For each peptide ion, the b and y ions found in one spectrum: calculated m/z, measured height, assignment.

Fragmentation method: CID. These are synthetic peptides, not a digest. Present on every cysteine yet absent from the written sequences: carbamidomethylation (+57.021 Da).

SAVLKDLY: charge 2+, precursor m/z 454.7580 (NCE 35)
159.076 31 b2+
182.081 58 y1+
258.145 40 b3+
295.165 7 y2+
326.189 2 y5++
364.221 12 b7++
371.229 17 b4+
375.723 73 y6++
410.192 4 y3+
411.242 2 y7++
499.324 3 b5+
538.287 36 y4+
614.351 4 b6+
651.371 100 y5+
727.435 82 b7+
750.440 97 y6+

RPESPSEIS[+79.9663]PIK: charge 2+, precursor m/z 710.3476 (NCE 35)
254.161 89 b2+
260.197 8 y2+
327.664 4 b6++
357.250 78 y3+
383.204 35 b3+
392.185 2 b7++
427.207 16 y7++
448.727 9 b8++
470.236 18 b4+
519.249 17 y9++
524.248 38 y4+
532.226 36 b9++
567.289 12 b5+
580.753 6 b10++
583.771 13 y10++
632.297 37 y11++
637.332 39 y5+
654.321 48 b6+
766.375 4 y6+
783.363 100 b7+
853.407 14 y7+
896.447 60 b8+
950.459 25 y8+
1037.491 38 y9+
1063.446 4 b9+
1160.498 2 b10+
1166.534 33 y10+
1263.587 12 y11+
1273.582 26 b11+

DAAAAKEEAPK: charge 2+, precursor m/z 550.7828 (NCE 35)
187.071 17 b2+
244.166 34 y2+
258.108 38 b3+
315.203 28 y3+
329.146 17 b4+
351.195 3 y6++
386.714 10 y7++
400.183 15 b5+
422.232 36 y8++
429.204 2 b9++
444.245 73 y4+
457.751 100 y9++
477.730 3 b10++
493.269 96 y10++
528.278 11 b6+
573.288 42 y5+
657.320 38 b7+
701.383 54 y6+
772.420 70 y7+
786.363 26 b8+
843.457 41 y8+
857.400 41 b9+
914.494 12 y9+
954.453 14 b10+